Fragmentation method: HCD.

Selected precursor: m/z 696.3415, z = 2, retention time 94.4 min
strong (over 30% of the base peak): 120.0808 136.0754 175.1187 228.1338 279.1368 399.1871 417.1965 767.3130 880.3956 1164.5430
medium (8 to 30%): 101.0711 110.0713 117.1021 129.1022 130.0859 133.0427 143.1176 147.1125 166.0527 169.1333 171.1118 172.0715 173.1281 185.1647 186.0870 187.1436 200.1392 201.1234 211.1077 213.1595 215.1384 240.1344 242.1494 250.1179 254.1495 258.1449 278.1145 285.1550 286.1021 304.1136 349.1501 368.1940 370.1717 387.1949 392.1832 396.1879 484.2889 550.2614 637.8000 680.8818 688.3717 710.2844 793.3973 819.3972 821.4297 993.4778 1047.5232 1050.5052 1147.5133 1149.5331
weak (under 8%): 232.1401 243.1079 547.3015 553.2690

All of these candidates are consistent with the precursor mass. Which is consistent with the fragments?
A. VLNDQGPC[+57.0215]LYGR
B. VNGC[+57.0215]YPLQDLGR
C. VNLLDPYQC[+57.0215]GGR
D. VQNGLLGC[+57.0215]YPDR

D (VQNGLLGC[+57.0215]YPDR). Matched b and y ions: 3 for A, 2 for B, 2 for C and 10 for D.

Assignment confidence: secure
Peak annotations:
175.12 y1
387.19 y3
550.26 y4
710.28 y5
767.31 y6
880.40 y7
993.48 y8
1050.51 y9
1164.54 y10
228.13 b2
370.17 y3-NH3
1147.51 y10-NH3
637.80 y11-H2O++
211.11 b2-NH3
200.14 a2
143.12 internal GL-CO
171.11 internal GL
172.07 internal NG
243.11 internal QN
285.16 internal NGL
101.07 imm(Q)
133.04 imm(C(cam))
136.08 imm(Y)